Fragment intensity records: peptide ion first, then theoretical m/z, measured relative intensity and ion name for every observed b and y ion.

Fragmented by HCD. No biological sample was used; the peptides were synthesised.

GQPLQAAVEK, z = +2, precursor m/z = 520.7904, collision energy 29
428.250;1.00 "y8 2+"
855.493;0.96 "y8"
186.087;0.40 "b2"
645.357;0.25 "y6"
517.298;0.13 "y5"
758.441;0.13 "y7"
147.113;0.06 "y1"
446.261;0.06 "y4"
276.155;0.03 "y2"
375.224;0.03 "y3"

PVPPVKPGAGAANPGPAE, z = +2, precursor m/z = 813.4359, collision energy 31
470.225;1.00 "y5"
1156.647;0.39 "b13"
316.150;0.37 "y3"
715.375;0.13 "y16 2+"
294.181;0.11 "b3"
618.397;0.11 "b6"
373.172;0.10 "y4"
1310.722;0.07 "b15"
578.827;0.06 "b13 2+"
655.864;0.06 "b15 2+"
1042.604;0.06 "b12"
197.128;0.05 "b2"
1332.691;0.05 "y15"
490.302;0.04 "b5"
521.806;0.04 "b12 2+"
584.267;0.04 "y6"
627.354;0.04 "b14 2+"
219.098;0.03 "y2"
739.909;0.03 "b17 2+"
1008.474;0.03 "y12"
704.391;0.02 "b16 2+"
843.509;0.02 "b9"
971.567;0.02 "b11"
1429.743;0.02 "y16"
391.234;0.01 "b4"
666.849;0.01 "y15 2+"

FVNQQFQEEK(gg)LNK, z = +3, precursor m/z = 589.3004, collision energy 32
874.463;1.00 "y6"
247.144;0.62 "b2"
261.156;0.62 "y2"
745.420;0.56 "y5"
1149.590;0.56 "y8"
616.378;0.53 "y4"
1002.521;0.53 "y7"
374.240;0.49 "y3"
617.304;0.39 "b5"
147.113;0.26 "y1"
1277.648;0.26 "y9"
489.246;0.23 "b4"
361.187;0.16 "b3"
760.379;0.15 "y11 2+"
764.373;0.14 "b6"
703.357;0.13 "y10 2+"
575.299;0.06 "y8 2+"
639.328;0.05 "y9 2+"
501.764;0.03 "y7 2+"

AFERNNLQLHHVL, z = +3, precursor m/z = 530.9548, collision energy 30
732.342;1.00 "b6"
680.847;0.82 "b11 2+"
686.876;0.65 "y11 2+"
368.229;0.50 "y3"
505.288;0.38 "y4"
845.426;0.38 "b7"
618.372;0.35 "y5"
746.431;0.32 "y6"
760.410;0.32 "y12 2+"
366.675;0.29 "b6 2+"
612.318;0.29 "b10 2+"
730.381;0.29 "b12 2+"
219.113;0.26 "b2"
423.217;0.24 "b7 2+"
487.283;0.24 "y8 2+"
973.485;0.21 "b8"
231.170;0.18 "y2"
132.102;0.12 "y1"
1086.569;0.12 "b9"
309.690;0.09 "y5 2+"
622.355;0.09 "y10 2+"
1087.601;0.09 "y9"
1223.628;0.09 "b10"

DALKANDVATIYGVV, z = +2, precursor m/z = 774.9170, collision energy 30
999.511;1.00 "b10"
500.259;0.69 "b10 2+"
1112.595;0.66 "b11"
898.463;0.48 "b9"
217.155;0.37 "y2"
1332.679;0.37 "b13"
827.426;0.35 "b8"
449.735;0.30 "b9 2+"
437.239;0.27 "y4"
414.217;0.25 "b8 2+"
728.357;0.25 "b7"
556.801;0.15 "b11 2+"
638.333;0.14 "b12 2+"
274.176;0.11 "y3"
300.155;0.11 "b3"
666.843;0.11 "b13 2+"
118.086;0.10 "y1"
187.071;0.10 "b2"
499.287;0.10 "b5"
613.330;0.10 "b6"
1275.658;0.08 "b12"
428.250;0.06 "b4"
364.682;0.04 "b7 2+"

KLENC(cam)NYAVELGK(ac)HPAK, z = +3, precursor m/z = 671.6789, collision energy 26
679.389;1.00 "y6"
993.446;0.65 "b8"
921.515;0.59 "y8"
792.473;0.57 "y7"
1020.584;0.38 "y9"
315.203;0.35 "y3"
1221.557;0.35 "b10"
461.708;0.32 "b7 2+"
497.227;0.31 "b8 2+"
759.345;0.28 "b6"
849.917;0.27 "b14 2+"
922.409;0.27 "b7"
461.261;0.25 "y8 2+"
452.262;0.24 "y4"
942.967;0.22 "y16 2+"
396.740;0.21 "y7 2+"
147.113;0.12 "y1"
933.962;0.12 "b16 2+"
611.282;0.11 "b10 2+"
510.795;0.10 "y9 2+"
821.904;0.08 "y14 2+"
380.176;0.07 "b6 2+"
546.761;0.07 "b9 2+"

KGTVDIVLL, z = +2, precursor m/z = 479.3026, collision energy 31
713.419;1.00 "b7"
614.351;0.67 "b6"
132.102;0.43 "y1"
245.186;0.32 "y2"
826.503;0.26 "b8"
501.267;0.21 "b5"
386.240;0.05 "b4"